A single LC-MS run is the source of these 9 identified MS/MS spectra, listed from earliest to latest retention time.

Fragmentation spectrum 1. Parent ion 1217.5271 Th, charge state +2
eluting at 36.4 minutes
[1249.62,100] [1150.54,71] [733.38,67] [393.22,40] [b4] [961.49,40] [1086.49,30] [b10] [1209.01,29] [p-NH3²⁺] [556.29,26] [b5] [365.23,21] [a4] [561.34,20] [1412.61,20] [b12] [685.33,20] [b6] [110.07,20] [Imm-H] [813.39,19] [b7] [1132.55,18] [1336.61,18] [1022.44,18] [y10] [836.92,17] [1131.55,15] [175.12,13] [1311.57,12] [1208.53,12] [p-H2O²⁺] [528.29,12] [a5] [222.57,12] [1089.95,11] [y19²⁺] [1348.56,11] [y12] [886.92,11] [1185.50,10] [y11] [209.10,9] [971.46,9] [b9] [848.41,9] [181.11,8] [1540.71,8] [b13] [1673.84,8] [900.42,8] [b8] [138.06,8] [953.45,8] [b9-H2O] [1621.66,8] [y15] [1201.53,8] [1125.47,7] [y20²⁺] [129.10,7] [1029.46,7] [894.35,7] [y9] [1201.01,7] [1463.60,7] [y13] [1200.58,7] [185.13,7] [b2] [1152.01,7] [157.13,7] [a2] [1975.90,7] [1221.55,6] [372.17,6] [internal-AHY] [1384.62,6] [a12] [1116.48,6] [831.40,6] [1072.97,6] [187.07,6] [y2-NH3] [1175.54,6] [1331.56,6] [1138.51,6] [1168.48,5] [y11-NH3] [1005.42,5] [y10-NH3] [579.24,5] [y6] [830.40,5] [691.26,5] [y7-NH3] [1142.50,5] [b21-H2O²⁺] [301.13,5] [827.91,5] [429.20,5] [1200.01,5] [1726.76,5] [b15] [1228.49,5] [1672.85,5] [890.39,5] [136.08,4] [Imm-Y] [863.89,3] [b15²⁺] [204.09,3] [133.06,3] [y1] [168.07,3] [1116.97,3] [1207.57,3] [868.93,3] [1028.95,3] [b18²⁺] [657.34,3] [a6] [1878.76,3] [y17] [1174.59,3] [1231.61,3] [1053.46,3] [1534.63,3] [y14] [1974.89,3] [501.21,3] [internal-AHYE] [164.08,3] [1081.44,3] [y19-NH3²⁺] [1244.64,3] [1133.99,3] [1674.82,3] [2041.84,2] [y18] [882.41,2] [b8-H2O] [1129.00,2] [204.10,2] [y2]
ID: AIAHYEQSADYYKGEESNSSAN [firm, 99%]

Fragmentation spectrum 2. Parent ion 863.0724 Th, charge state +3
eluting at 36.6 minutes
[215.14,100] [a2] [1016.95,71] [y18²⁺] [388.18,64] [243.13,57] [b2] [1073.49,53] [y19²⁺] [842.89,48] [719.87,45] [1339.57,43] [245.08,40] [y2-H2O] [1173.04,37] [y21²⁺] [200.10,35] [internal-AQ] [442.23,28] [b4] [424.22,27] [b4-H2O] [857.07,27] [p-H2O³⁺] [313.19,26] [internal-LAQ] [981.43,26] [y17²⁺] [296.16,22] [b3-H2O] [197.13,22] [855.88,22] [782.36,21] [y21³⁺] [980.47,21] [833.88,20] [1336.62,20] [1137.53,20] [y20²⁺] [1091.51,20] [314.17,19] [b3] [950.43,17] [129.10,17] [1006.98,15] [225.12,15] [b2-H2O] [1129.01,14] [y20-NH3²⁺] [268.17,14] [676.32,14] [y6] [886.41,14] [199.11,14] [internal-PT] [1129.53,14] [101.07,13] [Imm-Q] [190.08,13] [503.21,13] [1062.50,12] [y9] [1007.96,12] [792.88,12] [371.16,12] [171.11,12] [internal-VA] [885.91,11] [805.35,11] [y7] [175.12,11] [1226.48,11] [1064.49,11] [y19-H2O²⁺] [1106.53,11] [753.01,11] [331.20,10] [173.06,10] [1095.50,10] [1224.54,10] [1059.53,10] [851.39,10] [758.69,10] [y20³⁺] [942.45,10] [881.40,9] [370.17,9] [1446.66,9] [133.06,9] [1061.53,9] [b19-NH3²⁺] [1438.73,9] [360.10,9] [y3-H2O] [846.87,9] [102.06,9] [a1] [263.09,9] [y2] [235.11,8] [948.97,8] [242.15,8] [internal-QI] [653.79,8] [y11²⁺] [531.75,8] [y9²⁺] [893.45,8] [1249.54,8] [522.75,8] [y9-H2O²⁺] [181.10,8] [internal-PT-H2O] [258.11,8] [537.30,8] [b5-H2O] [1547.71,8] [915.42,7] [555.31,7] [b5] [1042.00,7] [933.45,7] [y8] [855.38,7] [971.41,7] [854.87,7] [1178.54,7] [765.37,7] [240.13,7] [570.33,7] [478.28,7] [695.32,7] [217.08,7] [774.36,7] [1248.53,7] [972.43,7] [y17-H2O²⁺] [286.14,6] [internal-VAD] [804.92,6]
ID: ELAQIAGRPTEDEDEKEKVADED [firm, 99%]

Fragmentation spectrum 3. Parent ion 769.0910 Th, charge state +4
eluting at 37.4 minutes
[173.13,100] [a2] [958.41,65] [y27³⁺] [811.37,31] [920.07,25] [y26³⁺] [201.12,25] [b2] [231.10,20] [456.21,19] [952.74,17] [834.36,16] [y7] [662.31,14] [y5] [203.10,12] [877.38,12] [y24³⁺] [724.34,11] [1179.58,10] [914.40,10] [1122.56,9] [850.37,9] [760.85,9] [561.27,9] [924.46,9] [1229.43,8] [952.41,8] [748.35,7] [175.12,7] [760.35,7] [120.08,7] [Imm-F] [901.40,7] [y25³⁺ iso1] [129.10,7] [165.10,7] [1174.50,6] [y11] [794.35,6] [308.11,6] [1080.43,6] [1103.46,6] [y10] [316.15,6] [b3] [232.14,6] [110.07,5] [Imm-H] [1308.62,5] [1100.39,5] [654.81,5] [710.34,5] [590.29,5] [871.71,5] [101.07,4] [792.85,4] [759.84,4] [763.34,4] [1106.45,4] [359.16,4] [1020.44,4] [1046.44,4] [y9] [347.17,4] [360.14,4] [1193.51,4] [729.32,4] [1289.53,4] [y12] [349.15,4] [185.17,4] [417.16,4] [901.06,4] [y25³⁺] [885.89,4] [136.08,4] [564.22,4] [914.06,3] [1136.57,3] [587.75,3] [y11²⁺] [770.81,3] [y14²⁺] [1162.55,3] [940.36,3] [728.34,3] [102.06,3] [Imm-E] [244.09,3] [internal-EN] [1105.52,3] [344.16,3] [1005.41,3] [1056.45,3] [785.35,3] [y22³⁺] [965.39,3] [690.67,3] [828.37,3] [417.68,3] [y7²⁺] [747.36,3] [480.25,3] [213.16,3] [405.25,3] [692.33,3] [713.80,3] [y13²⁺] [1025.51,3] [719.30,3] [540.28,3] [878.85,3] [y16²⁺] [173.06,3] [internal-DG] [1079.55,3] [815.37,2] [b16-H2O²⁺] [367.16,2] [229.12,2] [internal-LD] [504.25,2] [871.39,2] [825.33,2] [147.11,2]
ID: SLDGAEFSRPASVSENHDAGPDGDKRDED [firm, 99%]

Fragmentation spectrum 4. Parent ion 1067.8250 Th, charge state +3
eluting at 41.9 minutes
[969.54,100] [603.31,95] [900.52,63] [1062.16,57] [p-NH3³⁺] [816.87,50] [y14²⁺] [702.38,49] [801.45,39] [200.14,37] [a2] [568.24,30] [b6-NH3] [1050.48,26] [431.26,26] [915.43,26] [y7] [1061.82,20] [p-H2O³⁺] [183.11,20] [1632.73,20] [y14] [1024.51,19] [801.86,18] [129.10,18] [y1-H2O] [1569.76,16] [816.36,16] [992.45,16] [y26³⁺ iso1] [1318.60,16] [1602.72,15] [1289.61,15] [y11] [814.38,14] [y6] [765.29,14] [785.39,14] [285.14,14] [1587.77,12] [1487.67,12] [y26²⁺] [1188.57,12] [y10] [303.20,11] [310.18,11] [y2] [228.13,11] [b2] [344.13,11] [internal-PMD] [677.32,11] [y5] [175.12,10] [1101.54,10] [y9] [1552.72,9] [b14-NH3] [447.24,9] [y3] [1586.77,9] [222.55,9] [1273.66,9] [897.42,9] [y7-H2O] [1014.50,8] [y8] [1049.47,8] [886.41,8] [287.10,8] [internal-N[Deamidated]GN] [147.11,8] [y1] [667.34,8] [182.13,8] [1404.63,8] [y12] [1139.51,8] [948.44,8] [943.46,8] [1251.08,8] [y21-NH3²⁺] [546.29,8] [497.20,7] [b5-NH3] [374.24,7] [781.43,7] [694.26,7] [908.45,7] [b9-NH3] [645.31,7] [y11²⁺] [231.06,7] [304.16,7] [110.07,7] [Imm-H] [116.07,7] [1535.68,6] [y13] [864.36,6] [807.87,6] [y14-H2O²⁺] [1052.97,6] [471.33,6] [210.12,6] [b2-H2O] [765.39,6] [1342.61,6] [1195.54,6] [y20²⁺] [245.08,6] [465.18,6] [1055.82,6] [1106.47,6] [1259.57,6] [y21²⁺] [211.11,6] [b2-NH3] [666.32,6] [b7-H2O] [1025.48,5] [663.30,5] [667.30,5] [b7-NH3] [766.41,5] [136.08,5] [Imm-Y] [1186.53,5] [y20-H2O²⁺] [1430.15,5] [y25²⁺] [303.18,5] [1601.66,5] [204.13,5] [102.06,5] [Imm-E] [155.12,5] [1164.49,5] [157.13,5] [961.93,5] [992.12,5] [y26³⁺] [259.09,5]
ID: QVN[Deamidated]GNAVQLKEEEEPMDTSSVTHTEHYK [good, 90%]; or QVNGN[Deamidated]AVQLKEEEEPMDTSSVTHTEHYK [speculative, 10%]

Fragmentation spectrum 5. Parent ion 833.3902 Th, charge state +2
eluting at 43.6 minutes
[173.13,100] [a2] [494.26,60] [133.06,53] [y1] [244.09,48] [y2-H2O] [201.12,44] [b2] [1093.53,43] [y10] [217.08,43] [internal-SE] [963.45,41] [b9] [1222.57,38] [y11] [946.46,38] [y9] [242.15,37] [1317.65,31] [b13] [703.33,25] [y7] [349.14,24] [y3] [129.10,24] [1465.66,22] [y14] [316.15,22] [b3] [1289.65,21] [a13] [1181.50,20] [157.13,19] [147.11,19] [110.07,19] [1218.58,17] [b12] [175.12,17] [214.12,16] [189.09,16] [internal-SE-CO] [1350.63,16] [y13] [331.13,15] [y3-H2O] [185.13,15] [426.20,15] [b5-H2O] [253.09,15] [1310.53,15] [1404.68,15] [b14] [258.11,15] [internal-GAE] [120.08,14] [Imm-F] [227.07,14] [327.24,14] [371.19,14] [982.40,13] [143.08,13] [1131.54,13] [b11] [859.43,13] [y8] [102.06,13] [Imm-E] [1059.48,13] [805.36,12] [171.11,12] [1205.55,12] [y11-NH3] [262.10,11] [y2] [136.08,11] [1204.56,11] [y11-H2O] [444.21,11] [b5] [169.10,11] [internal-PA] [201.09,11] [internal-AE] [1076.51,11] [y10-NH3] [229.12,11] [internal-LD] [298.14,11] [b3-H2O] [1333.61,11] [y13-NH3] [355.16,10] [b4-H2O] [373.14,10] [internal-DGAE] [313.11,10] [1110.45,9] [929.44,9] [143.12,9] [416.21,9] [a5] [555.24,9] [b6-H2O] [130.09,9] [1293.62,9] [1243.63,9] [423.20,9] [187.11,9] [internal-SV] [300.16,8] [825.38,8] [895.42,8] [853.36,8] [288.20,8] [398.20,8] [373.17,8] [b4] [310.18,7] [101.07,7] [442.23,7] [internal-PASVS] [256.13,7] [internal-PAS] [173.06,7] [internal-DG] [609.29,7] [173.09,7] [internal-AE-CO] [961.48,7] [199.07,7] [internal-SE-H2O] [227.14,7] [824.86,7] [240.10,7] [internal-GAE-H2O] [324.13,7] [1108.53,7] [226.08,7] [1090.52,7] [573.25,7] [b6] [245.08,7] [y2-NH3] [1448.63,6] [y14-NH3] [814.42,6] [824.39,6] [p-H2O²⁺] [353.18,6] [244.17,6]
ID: SLDGAEFSRPASVSEN [firm, 99%]

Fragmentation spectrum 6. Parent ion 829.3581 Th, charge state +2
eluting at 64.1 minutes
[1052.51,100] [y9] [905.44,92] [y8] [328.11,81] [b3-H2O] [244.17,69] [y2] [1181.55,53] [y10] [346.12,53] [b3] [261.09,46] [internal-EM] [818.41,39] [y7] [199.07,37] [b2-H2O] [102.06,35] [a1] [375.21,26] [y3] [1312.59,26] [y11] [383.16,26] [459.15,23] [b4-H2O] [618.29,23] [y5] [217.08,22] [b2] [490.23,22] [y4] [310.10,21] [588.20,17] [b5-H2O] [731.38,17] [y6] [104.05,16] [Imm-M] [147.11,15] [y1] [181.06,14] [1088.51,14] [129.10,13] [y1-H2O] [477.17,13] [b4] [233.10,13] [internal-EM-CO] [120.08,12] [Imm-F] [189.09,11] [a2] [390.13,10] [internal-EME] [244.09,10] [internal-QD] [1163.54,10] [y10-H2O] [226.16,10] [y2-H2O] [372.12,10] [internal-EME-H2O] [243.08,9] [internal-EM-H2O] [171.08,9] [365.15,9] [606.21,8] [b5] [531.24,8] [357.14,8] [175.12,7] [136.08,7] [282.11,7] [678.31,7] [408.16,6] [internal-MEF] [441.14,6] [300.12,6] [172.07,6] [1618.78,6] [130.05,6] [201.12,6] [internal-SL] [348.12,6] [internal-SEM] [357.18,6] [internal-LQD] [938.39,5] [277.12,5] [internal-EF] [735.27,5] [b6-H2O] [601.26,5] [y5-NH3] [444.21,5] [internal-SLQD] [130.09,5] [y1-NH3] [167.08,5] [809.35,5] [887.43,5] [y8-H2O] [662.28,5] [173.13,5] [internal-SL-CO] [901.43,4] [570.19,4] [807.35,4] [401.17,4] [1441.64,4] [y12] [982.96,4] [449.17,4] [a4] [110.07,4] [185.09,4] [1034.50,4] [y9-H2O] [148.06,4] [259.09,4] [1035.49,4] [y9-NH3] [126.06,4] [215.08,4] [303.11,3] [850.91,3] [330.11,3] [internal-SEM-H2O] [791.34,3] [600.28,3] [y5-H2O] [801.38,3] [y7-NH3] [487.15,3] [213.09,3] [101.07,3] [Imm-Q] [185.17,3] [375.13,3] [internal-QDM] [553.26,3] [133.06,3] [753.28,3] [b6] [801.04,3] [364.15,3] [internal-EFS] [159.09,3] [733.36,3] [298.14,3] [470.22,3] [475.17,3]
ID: Q[Deamidated]SEMEFSSLQDMPK [firm, 99%]

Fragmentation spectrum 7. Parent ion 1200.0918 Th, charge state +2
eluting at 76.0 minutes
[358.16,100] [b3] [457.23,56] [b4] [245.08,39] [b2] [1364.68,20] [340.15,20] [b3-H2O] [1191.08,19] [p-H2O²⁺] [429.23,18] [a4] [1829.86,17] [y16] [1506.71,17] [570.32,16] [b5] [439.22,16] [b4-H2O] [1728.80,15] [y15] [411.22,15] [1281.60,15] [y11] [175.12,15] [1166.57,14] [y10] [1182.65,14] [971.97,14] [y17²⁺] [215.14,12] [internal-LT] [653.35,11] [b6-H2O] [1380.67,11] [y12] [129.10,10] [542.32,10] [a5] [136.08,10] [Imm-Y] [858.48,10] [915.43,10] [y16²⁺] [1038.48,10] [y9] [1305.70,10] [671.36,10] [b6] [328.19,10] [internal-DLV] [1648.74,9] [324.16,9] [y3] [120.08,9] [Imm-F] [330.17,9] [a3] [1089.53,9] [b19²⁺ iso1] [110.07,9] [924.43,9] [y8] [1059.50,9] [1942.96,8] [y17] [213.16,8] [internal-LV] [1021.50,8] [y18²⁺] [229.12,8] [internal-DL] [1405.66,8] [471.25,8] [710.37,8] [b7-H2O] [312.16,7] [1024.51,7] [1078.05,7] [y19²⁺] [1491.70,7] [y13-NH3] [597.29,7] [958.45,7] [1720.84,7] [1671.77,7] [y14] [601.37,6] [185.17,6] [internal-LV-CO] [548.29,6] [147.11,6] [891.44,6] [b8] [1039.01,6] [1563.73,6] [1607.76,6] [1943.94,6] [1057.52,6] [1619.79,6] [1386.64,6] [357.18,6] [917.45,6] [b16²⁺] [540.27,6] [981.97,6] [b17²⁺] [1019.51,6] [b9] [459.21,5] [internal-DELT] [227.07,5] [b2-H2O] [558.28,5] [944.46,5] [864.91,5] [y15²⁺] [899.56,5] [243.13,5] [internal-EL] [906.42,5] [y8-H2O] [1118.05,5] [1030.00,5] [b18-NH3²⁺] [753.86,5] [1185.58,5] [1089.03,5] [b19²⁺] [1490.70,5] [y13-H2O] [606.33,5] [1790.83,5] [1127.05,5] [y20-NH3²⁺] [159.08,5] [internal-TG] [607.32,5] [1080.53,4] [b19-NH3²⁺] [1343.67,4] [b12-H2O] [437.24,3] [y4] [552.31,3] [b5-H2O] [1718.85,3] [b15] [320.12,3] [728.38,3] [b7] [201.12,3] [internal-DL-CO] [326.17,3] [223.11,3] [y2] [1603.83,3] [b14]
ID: EDLVLTGYQVDKNKDDELTGF [good, 90%]

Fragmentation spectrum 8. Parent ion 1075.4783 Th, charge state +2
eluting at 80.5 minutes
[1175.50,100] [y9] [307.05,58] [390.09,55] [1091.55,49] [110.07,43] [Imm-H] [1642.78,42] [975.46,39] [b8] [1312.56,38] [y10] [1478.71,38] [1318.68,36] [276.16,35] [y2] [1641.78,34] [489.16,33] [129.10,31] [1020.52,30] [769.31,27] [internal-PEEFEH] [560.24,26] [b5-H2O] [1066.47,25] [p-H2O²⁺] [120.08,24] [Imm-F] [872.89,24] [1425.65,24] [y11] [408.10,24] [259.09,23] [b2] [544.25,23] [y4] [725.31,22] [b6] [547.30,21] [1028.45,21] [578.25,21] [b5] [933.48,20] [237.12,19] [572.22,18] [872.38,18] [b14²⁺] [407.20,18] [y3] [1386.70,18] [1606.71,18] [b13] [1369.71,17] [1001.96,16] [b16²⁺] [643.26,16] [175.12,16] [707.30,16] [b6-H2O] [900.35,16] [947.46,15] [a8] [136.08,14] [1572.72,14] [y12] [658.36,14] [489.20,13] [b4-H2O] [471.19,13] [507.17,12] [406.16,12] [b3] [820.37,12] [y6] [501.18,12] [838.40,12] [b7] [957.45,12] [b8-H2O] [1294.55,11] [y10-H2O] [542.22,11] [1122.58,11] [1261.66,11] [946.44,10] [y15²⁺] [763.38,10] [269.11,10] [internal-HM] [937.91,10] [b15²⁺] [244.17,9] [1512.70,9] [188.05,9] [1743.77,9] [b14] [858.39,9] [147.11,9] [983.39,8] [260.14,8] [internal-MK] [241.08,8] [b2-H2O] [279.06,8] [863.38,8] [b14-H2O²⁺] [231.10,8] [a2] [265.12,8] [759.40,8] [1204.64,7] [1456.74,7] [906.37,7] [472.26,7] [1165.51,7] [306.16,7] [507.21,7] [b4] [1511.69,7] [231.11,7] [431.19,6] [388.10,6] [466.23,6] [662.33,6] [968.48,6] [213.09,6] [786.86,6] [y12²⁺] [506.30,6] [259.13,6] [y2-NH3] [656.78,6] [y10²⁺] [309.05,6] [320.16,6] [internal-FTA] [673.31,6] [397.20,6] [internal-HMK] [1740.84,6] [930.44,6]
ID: EEFTAFLHPEEFEHMKE [firm, 99%]

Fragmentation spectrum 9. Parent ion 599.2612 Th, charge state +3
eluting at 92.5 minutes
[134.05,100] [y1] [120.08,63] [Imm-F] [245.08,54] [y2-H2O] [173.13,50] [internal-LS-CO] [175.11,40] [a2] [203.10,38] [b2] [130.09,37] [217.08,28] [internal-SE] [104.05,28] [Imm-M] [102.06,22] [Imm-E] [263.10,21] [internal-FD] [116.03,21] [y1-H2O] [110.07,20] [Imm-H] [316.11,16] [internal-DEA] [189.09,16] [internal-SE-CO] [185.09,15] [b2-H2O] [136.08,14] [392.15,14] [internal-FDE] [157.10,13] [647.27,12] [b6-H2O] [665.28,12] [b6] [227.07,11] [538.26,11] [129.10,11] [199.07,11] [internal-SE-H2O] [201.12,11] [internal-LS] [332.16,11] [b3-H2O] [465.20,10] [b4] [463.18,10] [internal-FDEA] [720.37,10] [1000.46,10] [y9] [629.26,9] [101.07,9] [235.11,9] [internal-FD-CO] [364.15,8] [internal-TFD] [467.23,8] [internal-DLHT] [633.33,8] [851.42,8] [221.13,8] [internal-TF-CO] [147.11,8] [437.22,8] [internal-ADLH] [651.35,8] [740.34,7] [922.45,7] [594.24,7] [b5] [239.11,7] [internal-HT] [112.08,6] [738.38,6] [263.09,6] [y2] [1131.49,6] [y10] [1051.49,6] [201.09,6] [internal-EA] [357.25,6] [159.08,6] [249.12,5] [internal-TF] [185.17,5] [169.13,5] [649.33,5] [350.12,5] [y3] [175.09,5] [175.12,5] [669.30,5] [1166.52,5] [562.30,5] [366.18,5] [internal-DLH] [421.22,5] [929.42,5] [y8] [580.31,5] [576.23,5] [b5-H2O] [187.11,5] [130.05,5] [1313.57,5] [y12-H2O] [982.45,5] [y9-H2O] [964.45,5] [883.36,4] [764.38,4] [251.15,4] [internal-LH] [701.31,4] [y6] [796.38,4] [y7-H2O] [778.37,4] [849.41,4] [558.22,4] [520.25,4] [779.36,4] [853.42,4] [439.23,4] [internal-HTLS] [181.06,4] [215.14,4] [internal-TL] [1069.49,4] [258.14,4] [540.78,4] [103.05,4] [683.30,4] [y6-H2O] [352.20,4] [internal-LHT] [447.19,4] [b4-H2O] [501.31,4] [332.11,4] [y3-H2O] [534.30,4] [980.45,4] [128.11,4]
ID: TTFDEAMADLHTLSED [firm, 99%]

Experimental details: The biological source of the sample is Homo sapiens. Conditions of this sample: material: bladder tissue; method: LC-MS/MS, Q Exactive HF. Peptides were fragmented with HCD.